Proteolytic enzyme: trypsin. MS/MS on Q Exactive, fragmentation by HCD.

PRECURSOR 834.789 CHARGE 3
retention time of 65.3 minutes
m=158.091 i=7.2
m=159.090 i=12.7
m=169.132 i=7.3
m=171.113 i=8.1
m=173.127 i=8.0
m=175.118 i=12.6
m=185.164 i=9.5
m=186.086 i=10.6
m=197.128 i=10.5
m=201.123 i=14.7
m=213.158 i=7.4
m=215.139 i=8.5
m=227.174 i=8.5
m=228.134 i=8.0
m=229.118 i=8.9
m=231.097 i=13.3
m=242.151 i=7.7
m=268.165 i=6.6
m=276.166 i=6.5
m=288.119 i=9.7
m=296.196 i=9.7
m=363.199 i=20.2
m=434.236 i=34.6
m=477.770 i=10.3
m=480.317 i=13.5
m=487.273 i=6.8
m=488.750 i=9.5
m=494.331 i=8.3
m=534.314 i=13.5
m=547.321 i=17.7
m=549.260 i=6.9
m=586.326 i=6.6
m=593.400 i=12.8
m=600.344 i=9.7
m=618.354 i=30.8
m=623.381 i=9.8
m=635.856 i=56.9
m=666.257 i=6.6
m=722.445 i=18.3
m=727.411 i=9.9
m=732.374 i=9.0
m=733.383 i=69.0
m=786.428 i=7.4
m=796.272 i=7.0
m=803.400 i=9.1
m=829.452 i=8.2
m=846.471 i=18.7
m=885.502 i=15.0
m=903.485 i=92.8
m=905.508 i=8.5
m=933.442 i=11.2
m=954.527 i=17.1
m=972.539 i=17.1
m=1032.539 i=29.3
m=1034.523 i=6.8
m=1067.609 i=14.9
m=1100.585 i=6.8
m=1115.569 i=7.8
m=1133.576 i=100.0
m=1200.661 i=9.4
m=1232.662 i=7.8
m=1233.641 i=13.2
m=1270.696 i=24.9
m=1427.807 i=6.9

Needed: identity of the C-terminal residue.
Arginine, written R.

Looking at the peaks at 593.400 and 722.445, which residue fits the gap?
The interval measures 129.045 and matches glutamate (E), residue mass 129.043.

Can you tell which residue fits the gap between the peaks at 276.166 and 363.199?
A residue mass of 87.032, that of serine (S), matches the observed gap of 87.033.

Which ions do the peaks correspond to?
158.09 -> y1-NH3; 169.13 -> a2; 171.11 -> internal-VA; 173.13 -> internal-SL-CO; 175.12 -> y1; 186.09 -> internal-NA; 197.13 -> b2; 201.12 -> internal-SL; 227.17 -> internal-LL; 228.13 -> internal-LN; 229.12 -> internal-ID; 231.10 -> internal-TE; 268.17 -> internal-PVA; 276.17 -> y2; 288.12 -> internal-TEG; 296.20 -> b3; 363.20 -> y3; 434.24 -> y4; 480.32 -> b5; 494.33 -> internal-PVALL; 547.32 -> y5; 593.40 -> b6; 600.34 -> y6-H2O; 618.35 -> y6; 722.45 -> b7; 733.38 -> y7; 846.47 -> y8; 885.50 -> b8; 903.49 -> y9; 954.53 -> b9-H2O; 972.54 -> b9; 1032.54 -> y10; 1067.61 -> b10-H2O; 1115.57 -> y11-H2O; 1133.58 -> y11; 1270.70 -> b12

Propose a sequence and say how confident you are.
VPVALLEYSLNAVTEGIDAIASTR
Assignment confidence: 0.98

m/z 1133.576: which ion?
The peak at m/z 1133.576 comes from y11, that is, the last 11 residues (TEGIDAIASTR), charge 1+.

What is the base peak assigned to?
That peak, m/z 1133.576, is y11: the last 11 residues (TEGIDAIASTR), charge 1+.